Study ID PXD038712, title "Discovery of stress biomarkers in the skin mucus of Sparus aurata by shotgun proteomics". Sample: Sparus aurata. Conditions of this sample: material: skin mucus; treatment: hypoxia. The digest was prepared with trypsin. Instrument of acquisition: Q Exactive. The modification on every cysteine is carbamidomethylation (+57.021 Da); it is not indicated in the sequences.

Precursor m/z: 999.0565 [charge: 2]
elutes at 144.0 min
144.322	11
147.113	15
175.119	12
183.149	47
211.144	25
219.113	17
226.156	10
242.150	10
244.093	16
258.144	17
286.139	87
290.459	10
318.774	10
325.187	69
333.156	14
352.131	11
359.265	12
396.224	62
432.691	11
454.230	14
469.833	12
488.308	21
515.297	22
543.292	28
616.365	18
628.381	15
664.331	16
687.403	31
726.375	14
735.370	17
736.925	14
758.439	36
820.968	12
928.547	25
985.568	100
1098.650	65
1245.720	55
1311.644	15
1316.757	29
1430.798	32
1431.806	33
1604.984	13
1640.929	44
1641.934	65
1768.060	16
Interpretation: GDLAPINAFIGGLAAQEVIK (confident, 99%)
Mods: none
Calculated mass: 1996.0993 Da
Share of listed intensity explained: 83%
Bond coverage: 15 of 19
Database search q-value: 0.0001
Organism: Sparus aurata
Neutral mass: 1996.098 Da
Residues whose order the peaks leave open: G1-L3, G12-L13, V18-I19
Peaks accounted for: y1 = 147.113, y3 = 359.265, y4 = 488.308, y5 = 616.365, y6 = 687.403, y7 = 758.439, y9 = 928.547, y10 = 985.568, y11 = 1098.650, y12 = 1245.720, y13 = 1316.757, y14 = 1430.798, y16 = 1640.929, y16²⁺ = 820.968, b3 = 286.139, b5 = 454.230, b7-NH3 = 664.331, b8-NH3 = 735.370, a3 = 258.144, int. PI-CO = 183.149, int. PI = 211.144, int. AF = 219.113, int. GLA = 242.150, int. PIN = 325.187, int. NAF = 333.156, int. APIN = 396.224, int. PINAF = 543.292, y14 iso1 = 1431.806, y16 iso1 = 1641.934